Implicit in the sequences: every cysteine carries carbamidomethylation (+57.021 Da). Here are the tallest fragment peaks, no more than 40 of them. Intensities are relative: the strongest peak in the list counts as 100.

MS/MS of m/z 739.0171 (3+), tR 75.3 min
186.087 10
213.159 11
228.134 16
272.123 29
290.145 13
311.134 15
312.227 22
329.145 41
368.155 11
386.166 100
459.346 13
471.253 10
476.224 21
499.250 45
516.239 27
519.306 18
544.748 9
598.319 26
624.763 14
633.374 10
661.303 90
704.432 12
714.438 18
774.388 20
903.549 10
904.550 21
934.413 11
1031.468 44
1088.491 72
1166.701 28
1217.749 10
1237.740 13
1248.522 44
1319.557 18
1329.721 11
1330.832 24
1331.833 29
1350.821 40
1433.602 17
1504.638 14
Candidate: [Carbamyl]-DLGGIVLANACGPCIGQWDR (prob. 99%)
Formula: C93H147N29O30S2
Theoretical neutral mass: 2214.0310 Da
Matched intensity: 72%
Backbone bonds with an ion: 16 of 19
Source protein: Aconitate hydratase, mitochondrial (ACO2, Q99798)
Position in protein: 438-457
Taxon: Homo sapiens
Measured neutral mass: 2214.029 Da
Order not fixed by the main ion series: D1-L2, G16-Q17, D19-R20
Ion assignments:
290.15 → y2 +DR
476.22 → y3 +W
661.30 → y5 +GQ
774.39 → y6 +I
934.41 → y7 +C
1031.47 → y8 +P
516.24 → y8 2+
1088.49 → y9 +G
544.75 → y9 2+
1248.52 → y10 +C
624.76 → y10 2+
1319.56 → y11 +A
1433.60 → y12 +N
1504.64 → y13 +A
272.12 → b2 +[Carbamyl]-DL
329.15 → b3 +G
386.17 → b4 +G
499.25 → b5 +I
598.32 → b6 +V
311.13 → b3-H2O
368.16 → b4-H2O
471.25 → a5
186.09 → int(AN)
213.16 → int(IV)
228.13 → int(LGG)

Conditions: The sample originates from Homo sapiens. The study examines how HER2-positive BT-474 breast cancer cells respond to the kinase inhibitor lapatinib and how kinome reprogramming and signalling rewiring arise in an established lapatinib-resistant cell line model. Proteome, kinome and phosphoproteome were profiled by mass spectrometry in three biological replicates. Conditions of this sample: strain: BT-474; material: cultured breast cancer cells; extract: full proteome, hydrophilic strong anion exchange fractionation; fraction: 10. Proteins were digested with trypsin. Fragmentation used: HCD.